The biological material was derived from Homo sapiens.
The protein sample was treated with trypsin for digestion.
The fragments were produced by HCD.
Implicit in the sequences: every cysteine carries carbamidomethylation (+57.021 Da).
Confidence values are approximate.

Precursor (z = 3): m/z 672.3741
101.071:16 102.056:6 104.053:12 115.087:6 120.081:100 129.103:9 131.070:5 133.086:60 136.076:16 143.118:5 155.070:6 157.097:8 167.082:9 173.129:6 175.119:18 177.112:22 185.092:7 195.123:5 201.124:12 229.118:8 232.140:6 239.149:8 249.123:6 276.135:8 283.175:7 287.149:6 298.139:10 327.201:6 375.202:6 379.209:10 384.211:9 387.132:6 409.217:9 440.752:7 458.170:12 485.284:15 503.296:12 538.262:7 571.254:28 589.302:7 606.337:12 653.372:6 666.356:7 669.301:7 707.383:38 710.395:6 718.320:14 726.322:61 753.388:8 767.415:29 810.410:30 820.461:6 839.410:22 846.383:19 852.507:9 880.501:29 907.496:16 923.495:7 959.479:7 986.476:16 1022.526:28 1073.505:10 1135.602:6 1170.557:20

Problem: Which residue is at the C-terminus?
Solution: Arginine, symbol R.

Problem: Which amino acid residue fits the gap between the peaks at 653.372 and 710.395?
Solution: With a residue mass of 57.021, glycine (G) matches the gap of 57.023.

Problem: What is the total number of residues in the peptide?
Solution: The peptide is 19 residues long.

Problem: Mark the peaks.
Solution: 101.07 immonium Q; 120.08 immonium F; 175.12 y1; 232.14 y2; 375.20 b8-H2O 2+; 379.21 y3; 384.21 b8 2+; 440.75 b9 2+; 485.28 b4; 589.30 y5-NH3; 606.34 y5; 653.37 b6; 707.38 y6; 710.40 b7; 767.42 b8; 820.46 y7; 852.51 a9; 880.50 b9; 907.50 y8; 1022.53 y9; 1135.60 y10

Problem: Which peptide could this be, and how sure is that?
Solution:
1. RLSQPAGGLLDSITNIFGR - confident, 99%

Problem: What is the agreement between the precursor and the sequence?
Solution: Taking 672.3726 as the calculated m/z, the error equals +2.2 ppm.

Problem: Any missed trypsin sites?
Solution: 1 altogether: after R1.

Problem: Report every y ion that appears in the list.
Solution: y1, y2, y3, y5, y6, y7, y8, y9 and y10.

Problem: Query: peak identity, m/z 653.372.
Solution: The ion at m/z 653.372 is b6, corresponding to the first 6 residues (RLSQPA), charge 1+.